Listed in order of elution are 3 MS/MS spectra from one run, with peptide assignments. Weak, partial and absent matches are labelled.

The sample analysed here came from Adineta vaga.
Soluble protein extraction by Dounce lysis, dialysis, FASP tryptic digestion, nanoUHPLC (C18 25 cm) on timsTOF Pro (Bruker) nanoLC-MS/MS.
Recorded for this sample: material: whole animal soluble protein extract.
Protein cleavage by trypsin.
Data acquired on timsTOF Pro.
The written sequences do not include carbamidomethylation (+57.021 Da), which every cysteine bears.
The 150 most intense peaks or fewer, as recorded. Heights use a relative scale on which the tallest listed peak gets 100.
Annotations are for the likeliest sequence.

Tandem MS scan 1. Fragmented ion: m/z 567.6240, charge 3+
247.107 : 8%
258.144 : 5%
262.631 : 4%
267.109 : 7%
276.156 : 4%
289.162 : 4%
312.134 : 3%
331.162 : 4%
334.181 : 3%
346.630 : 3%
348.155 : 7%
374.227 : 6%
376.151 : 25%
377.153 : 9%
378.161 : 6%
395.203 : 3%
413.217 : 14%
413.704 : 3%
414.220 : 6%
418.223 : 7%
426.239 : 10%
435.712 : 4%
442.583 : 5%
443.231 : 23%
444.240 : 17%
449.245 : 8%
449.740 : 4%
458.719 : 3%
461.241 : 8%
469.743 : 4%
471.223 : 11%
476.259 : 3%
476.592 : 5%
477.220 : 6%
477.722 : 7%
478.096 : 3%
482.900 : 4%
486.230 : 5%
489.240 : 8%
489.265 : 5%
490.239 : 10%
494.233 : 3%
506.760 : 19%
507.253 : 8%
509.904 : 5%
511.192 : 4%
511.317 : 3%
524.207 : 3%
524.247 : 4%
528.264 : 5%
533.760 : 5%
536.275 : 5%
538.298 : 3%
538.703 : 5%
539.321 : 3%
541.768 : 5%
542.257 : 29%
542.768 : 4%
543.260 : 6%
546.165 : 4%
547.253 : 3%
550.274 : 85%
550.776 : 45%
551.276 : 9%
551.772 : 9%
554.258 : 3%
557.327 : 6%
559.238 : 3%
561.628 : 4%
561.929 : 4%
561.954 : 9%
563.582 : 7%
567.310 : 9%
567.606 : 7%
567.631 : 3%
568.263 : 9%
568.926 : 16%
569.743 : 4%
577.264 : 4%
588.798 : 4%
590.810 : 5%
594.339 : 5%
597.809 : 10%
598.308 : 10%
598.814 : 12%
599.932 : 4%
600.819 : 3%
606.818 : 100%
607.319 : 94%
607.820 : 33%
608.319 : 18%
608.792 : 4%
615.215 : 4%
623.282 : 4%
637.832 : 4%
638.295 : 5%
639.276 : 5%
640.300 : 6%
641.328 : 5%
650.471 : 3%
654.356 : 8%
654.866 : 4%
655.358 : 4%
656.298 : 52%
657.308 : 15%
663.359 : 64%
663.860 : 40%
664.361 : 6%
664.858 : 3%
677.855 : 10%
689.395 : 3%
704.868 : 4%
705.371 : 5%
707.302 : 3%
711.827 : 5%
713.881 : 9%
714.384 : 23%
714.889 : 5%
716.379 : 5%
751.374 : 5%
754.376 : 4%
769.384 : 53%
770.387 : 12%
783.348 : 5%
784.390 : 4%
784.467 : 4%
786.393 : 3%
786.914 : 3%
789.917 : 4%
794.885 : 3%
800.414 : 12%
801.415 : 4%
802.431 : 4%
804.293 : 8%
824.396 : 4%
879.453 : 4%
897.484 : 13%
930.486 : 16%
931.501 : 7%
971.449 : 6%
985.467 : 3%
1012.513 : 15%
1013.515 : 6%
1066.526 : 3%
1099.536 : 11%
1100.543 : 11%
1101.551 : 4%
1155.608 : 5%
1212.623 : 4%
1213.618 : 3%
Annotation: y2 276.156, y3 413.217, y4 542.257, y5 656.298, y6 769.384, y7 897.484, y7++ 449.245, y8 1012.513, y8++ 506.760, y9 1099.536, y9++ 550.274, y10 1212.623, y10++ 606.818, y11++ 663.359, y12++ 713.881, y12+++ 476.259, b3 376.151, b4 489.240, y2-H2O 258.144, y3-H2O 395.203, y4-H2O 524.247, y4-H2O++ 262.631, y5-H2O 638.295, y5-NH3 639.276, y6-H2O 751.374, y7-H2O 879.453, y9-NH3++ 541.768, y10-H2O++ 597.809, y10-NH3++ 598.308, y11-H2O++ 654.356, y12-H2O++ 704.868, y12-NH3++ 705.371, y13-NH3++ 786.914, b4-H2O 471.223, a2 247.107, a3 348.155, a4 461.241, prec-H2O+++ 561.628, prec-NH3+++ 561.954, internal EH 267.109, internal SDK 331.162, b3 M+1 377.153, y3 M+1 414.220, y12+++ M+1 476.592, y4 M+1 543.260, y9++ M+1 550.776, y9++ M+2 551.276, y10-NH3++ M+1 598.814, y10++ M+1 607.319, y10++ M+2 607.820, y10++ M+3 608.319, y11++ M+1 663.860, y11++ M+2 664.361, y11++ M+3 664.858, y6 M+1 770.387, y8 M+1 1013.515, y9 M+1 1100.543, y9 M+2 1101.551, y10 M+1 1213.618
Top hit: E[Dehydrated]YTILSDKLNEHEK
Est. probability: 50%
Lower-ranked matches: EYT[Dehydrated]ILSDKLNEHEK 35%

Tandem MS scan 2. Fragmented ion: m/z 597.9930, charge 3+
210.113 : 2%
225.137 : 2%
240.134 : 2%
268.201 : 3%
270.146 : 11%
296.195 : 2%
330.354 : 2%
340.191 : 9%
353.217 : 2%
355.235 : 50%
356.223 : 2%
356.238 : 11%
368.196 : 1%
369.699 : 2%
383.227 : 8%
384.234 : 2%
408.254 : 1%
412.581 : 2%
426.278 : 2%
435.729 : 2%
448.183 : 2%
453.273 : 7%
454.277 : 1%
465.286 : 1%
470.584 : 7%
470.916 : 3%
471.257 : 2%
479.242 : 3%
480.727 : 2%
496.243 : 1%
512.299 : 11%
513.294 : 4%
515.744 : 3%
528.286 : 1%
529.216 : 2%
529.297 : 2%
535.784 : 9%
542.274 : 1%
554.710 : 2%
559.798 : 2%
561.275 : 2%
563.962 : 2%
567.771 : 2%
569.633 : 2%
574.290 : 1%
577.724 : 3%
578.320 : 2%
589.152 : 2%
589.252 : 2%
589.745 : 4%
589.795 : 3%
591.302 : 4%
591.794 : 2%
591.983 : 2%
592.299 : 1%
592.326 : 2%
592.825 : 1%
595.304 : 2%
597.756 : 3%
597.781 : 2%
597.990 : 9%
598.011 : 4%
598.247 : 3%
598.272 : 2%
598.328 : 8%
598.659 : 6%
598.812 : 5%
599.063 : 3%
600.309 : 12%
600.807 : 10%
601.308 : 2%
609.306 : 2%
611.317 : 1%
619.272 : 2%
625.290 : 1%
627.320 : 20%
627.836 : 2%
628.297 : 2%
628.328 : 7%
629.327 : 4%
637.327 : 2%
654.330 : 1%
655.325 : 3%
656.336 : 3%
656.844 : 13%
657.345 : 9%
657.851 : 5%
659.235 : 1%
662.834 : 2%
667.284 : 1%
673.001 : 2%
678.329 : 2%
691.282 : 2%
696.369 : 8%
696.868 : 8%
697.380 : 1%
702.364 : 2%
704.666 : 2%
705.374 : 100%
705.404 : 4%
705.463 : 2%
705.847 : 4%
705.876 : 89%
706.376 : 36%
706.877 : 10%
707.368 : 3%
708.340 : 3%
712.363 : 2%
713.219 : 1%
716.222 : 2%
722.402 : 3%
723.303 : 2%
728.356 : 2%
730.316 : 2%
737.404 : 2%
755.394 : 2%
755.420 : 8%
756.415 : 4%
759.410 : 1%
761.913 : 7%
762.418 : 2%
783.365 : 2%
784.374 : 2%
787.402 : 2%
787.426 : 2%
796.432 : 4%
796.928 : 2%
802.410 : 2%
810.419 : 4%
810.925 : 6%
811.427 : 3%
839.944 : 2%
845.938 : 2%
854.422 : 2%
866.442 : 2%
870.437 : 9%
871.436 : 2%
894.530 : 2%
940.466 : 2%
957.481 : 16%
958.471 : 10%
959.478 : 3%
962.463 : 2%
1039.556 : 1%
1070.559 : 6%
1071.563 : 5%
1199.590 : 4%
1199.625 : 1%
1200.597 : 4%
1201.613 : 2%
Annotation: y4 512.299, y5 627.320, y6 755.420, y7 870.437, y7++ 435.729, y8 957.481, y8++ 479.242, y9 1070.559, y9++ 535.784, y10 1199.590, y10++ 600.309, y11++ 656.844, y12++ 705.374, y13++ 761.913, y14++ 796.432, b3 270.146, b4 383.227, b7 722.402, y5-H2O 609.306, y6-H2O 737.404, y6-NH3++ 369.699, y8-NH3 940.466, y10-H2O++ 591.302, y10-NH3++ 591.794, y12-H2O++ 696.369, y12-NH3++ 696.868, y14-H2O++ 787.426, a4 355.235, prec-H2O+++ 591.983, prec-NH3+++ 592.326, prec+++ 597.990, internal IS[Dehydrated]I 296.195, internal IPIE 453.273, a4 M+1 356.238, b4 M+1 384.234, internal IPIE M+1 454.277, y10-NH3++ M+1 592.299, y10++ M+1 600.807, y10++ M+2 601.308, y5 M+1 628.328, y5 M+2 629.327, y11++ M+1 657.345, y11++ M+2 657.851, y13++ M+1 762.418, y14++ M+1 796.928, y7 M+1 871.436, y9 M+1 1071.563, y10 M+1 1200.597
Top hit: SIS[Dehydrated]IPIELSDKDSLHR
Est. probability: 75%
Lower-ranked matches: S[Dehydrated]ISIPIELSDKDSLHR 15%

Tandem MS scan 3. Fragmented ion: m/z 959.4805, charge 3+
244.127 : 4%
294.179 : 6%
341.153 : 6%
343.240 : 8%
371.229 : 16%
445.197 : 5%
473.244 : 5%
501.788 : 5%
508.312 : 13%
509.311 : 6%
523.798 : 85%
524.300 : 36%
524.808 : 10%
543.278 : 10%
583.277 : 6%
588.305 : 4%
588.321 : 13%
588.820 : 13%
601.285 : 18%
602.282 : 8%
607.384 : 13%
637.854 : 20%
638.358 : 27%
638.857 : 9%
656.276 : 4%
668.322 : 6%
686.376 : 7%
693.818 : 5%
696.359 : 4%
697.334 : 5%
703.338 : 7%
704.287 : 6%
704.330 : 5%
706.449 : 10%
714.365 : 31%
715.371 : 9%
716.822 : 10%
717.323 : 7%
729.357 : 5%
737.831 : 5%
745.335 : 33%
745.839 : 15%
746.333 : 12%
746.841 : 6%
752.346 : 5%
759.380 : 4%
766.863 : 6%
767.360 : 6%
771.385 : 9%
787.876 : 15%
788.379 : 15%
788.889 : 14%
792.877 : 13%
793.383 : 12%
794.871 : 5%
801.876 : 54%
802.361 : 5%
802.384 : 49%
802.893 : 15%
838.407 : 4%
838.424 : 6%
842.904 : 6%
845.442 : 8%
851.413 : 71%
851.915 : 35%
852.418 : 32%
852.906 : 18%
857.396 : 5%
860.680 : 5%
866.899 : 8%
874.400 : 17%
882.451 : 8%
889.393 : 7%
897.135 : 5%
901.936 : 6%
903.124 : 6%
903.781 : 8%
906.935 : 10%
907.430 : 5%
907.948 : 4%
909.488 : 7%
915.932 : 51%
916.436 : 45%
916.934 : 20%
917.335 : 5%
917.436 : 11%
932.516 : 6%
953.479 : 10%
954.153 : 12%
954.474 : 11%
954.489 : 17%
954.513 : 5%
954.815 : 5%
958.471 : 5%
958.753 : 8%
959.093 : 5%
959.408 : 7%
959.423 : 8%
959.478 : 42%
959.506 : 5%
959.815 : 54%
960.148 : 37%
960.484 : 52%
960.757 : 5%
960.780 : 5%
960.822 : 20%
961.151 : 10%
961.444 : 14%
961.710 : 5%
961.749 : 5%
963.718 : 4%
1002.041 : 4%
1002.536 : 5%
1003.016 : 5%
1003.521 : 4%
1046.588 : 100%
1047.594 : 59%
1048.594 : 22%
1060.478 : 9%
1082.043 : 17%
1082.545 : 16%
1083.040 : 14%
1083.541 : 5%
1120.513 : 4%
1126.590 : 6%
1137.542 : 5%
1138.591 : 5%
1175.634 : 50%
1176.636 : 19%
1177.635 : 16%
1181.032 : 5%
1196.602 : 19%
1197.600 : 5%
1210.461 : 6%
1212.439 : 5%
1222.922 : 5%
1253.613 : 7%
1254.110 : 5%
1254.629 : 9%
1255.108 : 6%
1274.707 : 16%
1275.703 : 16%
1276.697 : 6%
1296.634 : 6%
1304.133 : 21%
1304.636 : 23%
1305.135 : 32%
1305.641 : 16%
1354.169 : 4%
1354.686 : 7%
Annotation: y2 294.179, y4 508.312, y10 1175.634, y10++ 588.321, y11 1274.707, y11++ 637.854, y17++ 1002.041, y18++ 1082.043, y19++ 1138.591, y21++ 1253.613, y22++ 1304.133, b4 371.229, b6 601.285, b7 714.365, b8 874.400, b9 1060.478, b12++ 716.822, b13++ 745.335, b14++ 801.876, b15++ 851.413, b6-H2O 583.277, b7-H2O 696.359, b14-H2O++ 792.877, b15-NH3++ 842.904, a7 686.376, prec-H2O+++ 953.479, internal TDDI 445.197, y4 M+1 509.311, y10++ M+1 588.820, y11++ M+1 638.358, y11++ M+2 638.857, b7 M+1 715.371, b12++ M+1 717.323, b13++ M+1 745.839, b14-H2O++ M+1 793.383, b14++ M+1 802.384, b14++ M+2 802.893, b15++ M+1 851.915, b15++ M+2 852.418, y17++ M+1 1002.536, y18++ M+1 1082.545, y18++ M+2 1083.040, y18++ M+3 1083.541, y10 M+1 1176.636, y10 M+2 1177.635, y21++ M+1 1254.110, y11 M+1 1275.703, y11 M+2 1276.697, y22++ M+1 1304.636, y22++ M+2 1305.135, y22++ M+3 1305.641
Top hit: GIVTDDICWKEDGIVDPNEVITIFK
Est. probability: 95%
Protein match: Purine nucleoside phosphorylase (BJG266_LOCUS37336, A0A818LVY3); Residues: 213-237; Peptide ends: one end was not made by the enzyme